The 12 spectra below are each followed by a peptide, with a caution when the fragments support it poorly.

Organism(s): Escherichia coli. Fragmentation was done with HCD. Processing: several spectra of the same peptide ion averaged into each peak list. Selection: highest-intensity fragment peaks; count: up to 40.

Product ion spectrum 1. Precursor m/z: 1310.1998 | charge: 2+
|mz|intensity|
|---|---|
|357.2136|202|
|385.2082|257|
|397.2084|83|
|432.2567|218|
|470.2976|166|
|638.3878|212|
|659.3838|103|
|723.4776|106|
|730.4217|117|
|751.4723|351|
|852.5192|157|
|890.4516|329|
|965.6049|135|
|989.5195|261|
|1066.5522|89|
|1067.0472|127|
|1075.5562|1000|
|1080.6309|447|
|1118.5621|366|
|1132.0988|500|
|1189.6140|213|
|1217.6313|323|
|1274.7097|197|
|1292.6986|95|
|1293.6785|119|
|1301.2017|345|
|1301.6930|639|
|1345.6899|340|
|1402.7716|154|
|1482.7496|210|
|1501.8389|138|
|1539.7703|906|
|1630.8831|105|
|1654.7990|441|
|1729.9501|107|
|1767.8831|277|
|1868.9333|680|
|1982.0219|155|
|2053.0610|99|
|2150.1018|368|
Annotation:
- 432.2567: y4
- 659.3838: y6 +NI
- 730.4217: y7 +A
- 890.4516: y8 +C[Carbamidomethyl]
- 989.5195: y9 +V
- 1118.5621: y10 +E
- 1217.6313: y11 +V
- 1345.6899: y12 +Q
- 1482.7496: y13 +H
- 1539.7703: y14 +G
- 1654.7990: y15 +D
- 1767.8831: y16 +L
- 1868.9333: y17 +T
- 1982.0219: y18 +I
- 2053.0610: y19 +A
- 2150.1018: y20 +P
- 1075.5562: y20(2+)
- 1132.0988: y21(2+) +L
- 1189.6140: y22(2+) +D
- 357.2136: b3 +LKD
- 470.2976: b4 +L
- 638.3878: b6 +PA
- 751.4723: b7 +I
- 852.5192: b8 +T
- 965.6049: b9 +L
- 1080.6309: b10 +D
- 1274.7097: b12 +GH
- 1402.7716: b13 +Q
- 1501.8389: b14 +V
- 1630.8831: b15 +E
- 1729.9501: b16 +V
- 1066.5522: y20-18(2+)
- 1067.0472: y20-17(2+)
- 723.4776: a7
- 1301.2017: parent-18(2+)
- 1301.6930: parent-17(2+)
- 397.2084: int(DLPA)
Proposed peptide: LKDLPAITLDGHQVEVC[Carbamidomethyl]ANIGTVR (0.99)
Elemental formula: C113H191N33O36S | Explained intensity: 96% | Bond coverage: 18 of 23

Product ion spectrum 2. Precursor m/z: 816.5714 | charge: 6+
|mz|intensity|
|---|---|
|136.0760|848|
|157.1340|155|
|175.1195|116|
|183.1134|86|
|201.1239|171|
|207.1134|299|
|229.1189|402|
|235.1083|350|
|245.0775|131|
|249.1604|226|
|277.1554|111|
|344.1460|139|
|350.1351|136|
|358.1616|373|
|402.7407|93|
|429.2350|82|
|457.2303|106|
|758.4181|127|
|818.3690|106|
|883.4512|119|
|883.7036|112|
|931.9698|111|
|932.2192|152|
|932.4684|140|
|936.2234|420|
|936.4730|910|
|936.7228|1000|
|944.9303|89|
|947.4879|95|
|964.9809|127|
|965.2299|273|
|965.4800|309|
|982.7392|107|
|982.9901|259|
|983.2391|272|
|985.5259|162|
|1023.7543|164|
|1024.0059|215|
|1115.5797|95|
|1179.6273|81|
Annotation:
- 175.1195: y1 +R
- 758.4181: y6
- 1179.6273: y10
- 947.4879: y25(3+)
- 229.1189: b2 +LD
- 358.1616: b3 +E
- 457.2303: b4 +V
- 201.1239: a2
- 429.2350: a4
- 344.1460: int(DEV)
- 350.1351: int(YAD)
- 136.0760: immonium Y
Proposed peptide: LDEVYALYADPDADFDKLAAEQGRLEEIIQAHDGHNLNVQLER (0.60)

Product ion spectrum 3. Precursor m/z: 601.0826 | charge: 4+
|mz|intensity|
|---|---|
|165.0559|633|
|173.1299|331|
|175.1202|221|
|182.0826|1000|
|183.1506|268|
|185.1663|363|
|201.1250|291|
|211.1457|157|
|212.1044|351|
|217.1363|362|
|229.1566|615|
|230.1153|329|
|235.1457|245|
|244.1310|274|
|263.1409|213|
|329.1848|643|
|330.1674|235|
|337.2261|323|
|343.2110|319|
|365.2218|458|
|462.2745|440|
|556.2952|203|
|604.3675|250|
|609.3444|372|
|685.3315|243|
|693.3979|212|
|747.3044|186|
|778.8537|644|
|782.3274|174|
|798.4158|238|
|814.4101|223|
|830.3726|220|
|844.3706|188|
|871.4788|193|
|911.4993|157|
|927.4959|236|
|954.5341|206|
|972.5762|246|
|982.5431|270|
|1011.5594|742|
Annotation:
- 182.0826: y1 +Y
- 814.4101: b8
- 927.4959: b9 +L
- 954.5341: b18(2+)
- 1011.5594: b19(2+) +N
- 263.1409: y2-18
Proposed peptide: LKGNTGENLLALLEGRLDNVVY (0.90)
Elemental formula: C106H177N29O34 | Explained intensity: 20% | Bond coverage: 5 of 21

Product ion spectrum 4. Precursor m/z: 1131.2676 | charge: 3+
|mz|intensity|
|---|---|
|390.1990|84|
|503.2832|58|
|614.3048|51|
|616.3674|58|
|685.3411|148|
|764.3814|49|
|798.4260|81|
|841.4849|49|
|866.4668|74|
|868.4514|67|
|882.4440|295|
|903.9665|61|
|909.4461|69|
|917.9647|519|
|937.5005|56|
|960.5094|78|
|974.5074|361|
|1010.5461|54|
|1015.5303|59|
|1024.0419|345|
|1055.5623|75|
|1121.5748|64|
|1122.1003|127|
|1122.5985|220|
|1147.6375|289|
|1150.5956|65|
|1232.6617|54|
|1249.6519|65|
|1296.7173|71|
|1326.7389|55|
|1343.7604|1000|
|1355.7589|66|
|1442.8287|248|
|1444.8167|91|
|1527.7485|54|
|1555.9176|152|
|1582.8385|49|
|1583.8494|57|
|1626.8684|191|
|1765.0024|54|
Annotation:
- 390.1990: y3 +NEK
- 503.2832: y4 +L
- 616.3674: y5 +L
- 866.4668: y7 +SY
- 937.5005: y8 +A
- 1147.6375: y10 +PI
- 1343.7604: y12 +PV
- 1442.8287: y13 +V
- 1555.9176: y14 +I
- 614.3048: b5
- 685.3411: b6 +A
- 798.4260: b7 +L
- 1055.5623: b9 +KE
- 1326.7389: y12-17
Proposed peptide: LIEEEALKEN[Deamidated]TQ[Deamidated]EVHAIVPVPIASYLLNEK (0.90)
Elemental formula: C153H247N35O51 | Explained intensity: 43% | Bond coverage: 13 of 29

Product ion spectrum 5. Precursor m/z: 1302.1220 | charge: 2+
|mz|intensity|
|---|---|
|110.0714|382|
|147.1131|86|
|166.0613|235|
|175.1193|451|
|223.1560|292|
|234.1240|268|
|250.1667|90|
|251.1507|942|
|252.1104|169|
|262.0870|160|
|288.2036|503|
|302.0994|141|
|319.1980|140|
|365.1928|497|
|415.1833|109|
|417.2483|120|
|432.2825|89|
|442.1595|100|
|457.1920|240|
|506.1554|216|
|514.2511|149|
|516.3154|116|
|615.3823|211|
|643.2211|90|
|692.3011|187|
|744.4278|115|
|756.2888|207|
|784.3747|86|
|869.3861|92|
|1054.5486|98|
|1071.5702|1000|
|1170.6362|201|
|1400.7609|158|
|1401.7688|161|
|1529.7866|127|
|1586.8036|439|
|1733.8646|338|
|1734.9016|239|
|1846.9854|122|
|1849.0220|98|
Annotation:
- 175.1193: y1 +R
- 288.2036: y2 +I
- 417.2483: y3 +E
- 516.3154: y4 +V
- 615.3823: y5 +V
- 744.4278: y6 +E
- 1071.5702: y9 +PTE
- 1170.6362: y10 +V
- 1400.7609: y12 +VM
- 1529.7866: y13 +E
- 1586.8036: y14 +G
- 1733.8646: y15 +F
- 1846.9854: y16 +L
- 251.1507: b2 +LH
- 1054.5486: y9-17
- 223.1560: a2
- 457.1920: int(PTEE)
- 110.0714: immonium H
- 1401.7688: y12 iso1
Proposed peptide: LHN[Deamidated]M[Oxidation]EDLFGEVMVPTEEVVEIR (0.99)
Elemental formula: C113H179N27O39S2 | Explained intensity: 64% | Bond coverage: 14 of 21

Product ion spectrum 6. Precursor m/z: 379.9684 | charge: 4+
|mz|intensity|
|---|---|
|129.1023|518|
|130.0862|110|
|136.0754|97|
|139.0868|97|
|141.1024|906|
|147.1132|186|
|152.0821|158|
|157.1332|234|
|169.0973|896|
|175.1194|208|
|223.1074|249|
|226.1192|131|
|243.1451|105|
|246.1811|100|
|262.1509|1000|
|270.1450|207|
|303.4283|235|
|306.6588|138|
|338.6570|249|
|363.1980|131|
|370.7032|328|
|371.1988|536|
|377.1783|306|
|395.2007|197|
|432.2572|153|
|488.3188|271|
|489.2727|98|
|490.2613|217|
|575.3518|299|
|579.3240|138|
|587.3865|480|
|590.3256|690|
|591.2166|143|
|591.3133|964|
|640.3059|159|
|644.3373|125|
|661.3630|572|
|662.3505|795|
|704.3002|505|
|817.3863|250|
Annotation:
- 147.1132: y1 +K
- 246.1811: y2 +V
- 488.3188: y4 +NK
- 587.3865: y5 +V
- 704.3002: b6
- 817.3863: b7 +I
- 129.1023: y1-18
- 130.0862: y1-17
- 640.3059: b6-64
Proposed peptide: LGM[Oxidation]DRDIIVNKVK (0.90)
Elemental formula: C65H117N19O20S | Explained intensity: 20% | Bond coverage: 6 of 12

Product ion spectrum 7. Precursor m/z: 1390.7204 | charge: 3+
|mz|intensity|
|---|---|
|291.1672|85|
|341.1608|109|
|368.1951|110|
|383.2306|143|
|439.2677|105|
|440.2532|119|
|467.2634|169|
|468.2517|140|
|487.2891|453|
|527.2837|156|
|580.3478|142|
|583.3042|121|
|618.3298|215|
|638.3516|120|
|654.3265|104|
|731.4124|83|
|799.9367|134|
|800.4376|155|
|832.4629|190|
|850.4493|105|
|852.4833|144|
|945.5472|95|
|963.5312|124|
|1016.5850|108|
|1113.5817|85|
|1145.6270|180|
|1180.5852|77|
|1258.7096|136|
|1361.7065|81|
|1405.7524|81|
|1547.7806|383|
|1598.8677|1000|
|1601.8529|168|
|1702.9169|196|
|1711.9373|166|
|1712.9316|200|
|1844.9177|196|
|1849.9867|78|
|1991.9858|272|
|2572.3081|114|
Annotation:
- 291.1672: y3 +GSK
- 487.2891: y5 +PV
- 618.3298: y6 +M
- 731.4124: y7 +L
- 832.4629: y8 +T
- 945.5472: y9 +L
- 1016.5850: y10 +A
- 1145.6270: y11 +E
- 1258.7096: y12 +I
- 1598.8677: y15 +PGW
- 799.9367: y15(2+)
- 1711.9373: y16 +I
- 1361.7065: b13
- 1547.7806: b15 +GE
- 1844.9177: b18 +PAE
- 1991.9858: b19 +F
- 1180.5852: b23(2+)
- 2572.3081: b25 +VI
- 341.1608: int(PGW)
- 468.2517: int(PVN[Deamidated]GV)
- 654.3265: int(PGWIEA)
- 800.4376: y15(2+) iso1
- 1712.9316: y16 iso1
Proposed peptide: LIDGTVFDSSVARGEPAEFPVN[Deamidated]GVIPGWIEALTLMPVGSK (0.90)
Elemental formula: C190H297N45O58S | Explained intensity: 68% | Bond coverage: 16 of 39

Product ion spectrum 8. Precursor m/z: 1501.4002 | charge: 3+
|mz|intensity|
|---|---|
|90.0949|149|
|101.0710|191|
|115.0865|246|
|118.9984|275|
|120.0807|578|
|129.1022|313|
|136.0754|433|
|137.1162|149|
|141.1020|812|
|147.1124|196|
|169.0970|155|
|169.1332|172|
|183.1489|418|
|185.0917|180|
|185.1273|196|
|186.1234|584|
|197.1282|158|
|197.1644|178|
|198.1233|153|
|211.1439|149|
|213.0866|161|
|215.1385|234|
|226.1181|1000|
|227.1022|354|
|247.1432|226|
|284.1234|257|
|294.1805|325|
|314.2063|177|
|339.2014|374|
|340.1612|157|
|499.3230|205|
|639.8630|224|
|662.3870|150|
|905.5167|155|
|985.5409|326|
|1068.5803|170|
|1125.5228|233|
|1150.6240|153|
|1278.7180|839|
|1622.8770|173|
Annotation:
- 147.1124: y1 +K
- 294.1805: y2 +F
- 905.5167: y7
- 1068.5803: y8 +Y
- 1278.7180: y10 +PL
- 639.8630: y10(2+)
- 1622.8770: y14
- 1125.5228: b10
- 129.1022: y1-18
- 284.1234: int(PEG)
- 314.2063: int(TLV)
- 339.2014: int(PQL)
- 340.1612: int(NPQ)
- 101.0710: immonium Q
- 120.0807: immonium F
- 136.0754: immonium Y
Proposed peptide: KTLVYC[Carbamidomethyl]SEGSPEGFNPQLFTSGTTYDASSVPLYNRLVEFK (0.60)

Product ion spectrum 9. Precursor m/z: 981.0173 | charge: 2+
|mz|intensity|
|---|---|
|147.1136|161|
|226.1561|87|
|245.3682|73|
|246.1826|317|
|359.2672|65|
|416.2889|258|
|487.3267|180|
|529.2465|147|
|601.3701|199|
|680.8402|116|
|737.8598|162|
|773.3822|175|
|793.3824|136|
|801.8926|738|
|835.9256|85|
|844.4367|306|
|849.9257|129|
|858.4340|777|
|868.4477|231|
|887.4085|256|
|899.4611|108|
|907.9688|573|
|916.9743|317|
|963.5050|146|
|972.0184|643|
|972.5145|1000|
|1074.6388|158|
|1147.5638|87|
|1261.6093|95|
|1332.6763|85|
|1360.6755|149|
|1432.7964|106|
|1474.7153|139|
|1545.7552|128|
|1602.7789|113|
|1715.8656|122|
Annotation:
- 147.1136: y1 +K
- 246.1826: y2 +V
- 359.2672: y3 +I
- 416.2889: y4 +G
- 487.3267: y5 +A
- 601.3701: y6 +N
- 1074.6388: y10
- 1432.7964: y13 +RSD
- 868.4477: y16(2+) +GMD
- 916.9743: y17(2+) +P
- 226.1561: b2 +KP
- 529.2465: b5 +GMD
- 887.4085: b8 +RSD
- 1147.5638: b10 +LF
- 1261.6093: b11 +N
- 1360.6755: b12 +V
- 680.8402: b12(2+)
- 1474.7153: b13 +N
- 737.8598: b13(2+)
- 1545.7552: b14 +A
- 773.3822: b14(2+)
- 1602.7789: b15 +G
- 801.8926: b15(2+)
- 1715.8656: b16 +I
- 858.4340: b16(2+)
- 907.9688: b17(2+) +V
- 793.3824: b15-17(2+)
- 849.9257: b16-17(2+)
- 899.4611: b17-17(2+)
- 1332.6763: a12
- 972.0184: parent-18(2+)
- 972.5145: parent-17(2+)
Proposed peptide: KPGMDRSDLFNVNAGIVK (0.99)
Elemental formula: C85H141N25O26S | Explained intensity: 93% | Bond coverage: 12 of 17

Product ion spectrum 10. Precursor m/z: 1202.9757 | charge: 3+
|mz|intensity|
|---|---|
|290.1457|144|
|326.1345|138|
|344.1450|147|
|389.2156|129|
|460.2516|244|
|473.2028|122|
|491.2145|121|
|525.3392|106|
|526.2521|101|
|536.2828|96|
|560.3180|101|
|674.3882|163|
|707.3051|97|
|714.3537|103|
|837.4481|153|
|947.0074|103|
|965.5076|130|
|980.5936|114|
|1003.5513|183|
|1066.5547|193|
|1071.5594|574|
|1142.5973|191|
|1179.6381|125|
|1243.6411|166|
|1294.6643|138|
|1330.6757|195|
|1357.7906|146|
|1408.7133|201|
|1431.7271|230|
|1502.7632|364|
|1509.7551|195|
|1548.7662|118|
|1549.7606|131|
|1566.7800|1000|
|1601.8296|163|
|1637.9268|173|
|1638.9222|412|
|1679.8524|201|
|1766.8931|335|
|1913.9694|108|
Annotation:
- 714.3537: y6
- 1071.5594: y9 +PFI
- 536.2828: y9(2+)
- 1142.5973: y10 +A
- 1243.6411: y11 +T
- 1330.6757: y12 +S
- 1431.7271: y13 +T
- 1502.7632: y14 +A
- 1601.8296: y15 +V
- 980.5936: b9
- 947.0074: b18(2+)
- 1003.5513: b19(2+) +L
Proposed peptide: LDGVNVLLRPVSAESLDNLVATSTAPFITHETAR (0.90)
Elemental formula: C158H260N44O52 | Explained intensity: 32% | Bond coverage: 10 of 33

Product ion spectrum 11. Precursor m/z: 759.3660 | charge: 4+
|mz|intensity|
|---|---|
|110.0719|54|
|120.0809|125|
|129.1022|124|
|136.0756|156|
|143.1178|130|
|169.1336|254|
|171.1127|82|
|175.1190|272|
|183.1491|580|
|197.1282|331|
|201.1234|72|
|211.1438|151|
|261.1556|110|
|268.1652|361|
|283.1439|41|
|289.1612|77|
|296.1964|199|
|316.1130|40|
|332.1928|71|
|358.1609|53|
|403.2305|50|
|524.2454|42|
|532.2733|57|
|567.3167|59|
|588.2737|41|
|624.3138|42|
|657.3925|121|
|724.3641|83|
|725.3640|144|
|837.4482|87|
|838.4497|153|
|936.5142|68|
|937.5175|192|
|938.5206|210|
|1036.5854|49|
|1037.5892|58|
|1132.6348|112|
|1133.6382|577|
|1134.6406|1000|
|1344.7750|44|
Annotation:
- 175.1190: y1 +R
- 289.1612: y2 +N
- 588.2737: y5 +SPD
- 358.1609: b3 +LED
- 110.0719: immonium H
Proposed peptide: LEDGLPVGVVDVVEGLDGC[Carbamidomethyl]HSAN[Deamidated]ISPDNR (0.60)

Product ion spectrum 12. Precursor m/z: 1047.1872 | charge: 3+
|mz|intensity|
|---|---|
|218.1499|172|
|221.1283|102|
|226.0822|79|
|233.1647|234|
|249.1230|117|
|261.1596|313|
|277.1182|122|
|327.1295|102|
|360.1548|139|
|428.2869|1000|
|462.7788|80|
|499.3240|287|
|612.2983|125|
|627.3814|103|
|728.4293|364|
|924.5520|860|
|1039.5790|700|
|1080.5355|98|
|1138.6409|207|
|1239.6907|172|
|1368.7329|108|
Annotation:
- 218.1499: y2 +AK
- 428.2869: y4 +PL
- 499.3240: y5 +A
- 627.3814: y6 +Q
- 728.4293: y7 +T
- 924.5520: y9 +PV
- 462.7788: y9(2+)
- 1039.5790: y10 +D
- 1138.6409: y11 +V
- 1239.6907: y12 +T
- 1368.7329: y13 +E
- 261.1596: b2 +LF
- 1080.5355: b10
- 233.1647: a2
- 221.1283: int(TF-28)
- 249.1230: int(TF)
- 277.1182: int(FE)
Proposed peptide: LFINGEYTAAAENETFETVDPVTQAPLAK (0.90)
Elemental formula: C141H215N33O48 | Explained intensity: 92% | Bond coverage: 12 of 28